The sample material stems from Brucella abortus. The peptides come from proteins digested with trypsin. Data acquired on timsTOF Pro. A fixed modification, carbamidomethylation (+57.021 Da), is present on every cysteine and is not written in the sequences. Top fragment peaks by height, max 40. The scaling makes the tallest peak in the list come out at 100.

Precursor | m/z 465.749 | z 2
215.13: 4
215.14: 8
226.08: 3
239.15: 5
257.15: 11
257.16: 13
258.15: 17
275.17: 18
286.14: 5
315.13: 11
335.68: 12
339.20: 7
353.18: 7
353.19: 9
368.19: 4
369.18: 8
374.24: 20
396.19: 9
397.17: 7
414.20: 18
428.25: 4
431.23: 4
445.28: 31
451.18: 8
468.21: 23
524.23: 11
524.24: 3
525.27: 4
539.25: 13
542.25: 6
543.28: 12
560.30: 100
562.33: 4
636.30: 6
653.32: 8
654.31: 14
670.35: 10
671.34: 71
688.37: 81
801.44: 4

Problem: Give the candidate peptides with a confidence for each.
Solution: ELQDAVQK (almost certain)

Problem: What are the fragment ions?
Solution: 275.17 [y2 +QK], 374.24 [y3 +V], 445.28 [y4 +A], 560.30 [y5 +D], 688.37 [y6 +Q], 801.44 [y7 +L], 257.16 [y2-H2O], 258.15 [y2-NH3], 428.25 [y4-NH3], 543.28 [y5-NH3], 670.35 [y6-H2O], 671.34 [y6-NH3], 335.68 [y6-H2O^2], 353.18 [b3-H2O], 468.21 [b4-H2O], 539.25 [b5-H2O], 215.14 [a2], 315.13 [int(QDA)], 414.20 [int(QDAV)]

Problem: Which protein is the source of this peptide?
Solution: Invasion associated locus B family protein (BruAb2_0649, Q577X4), residues 177 to 184.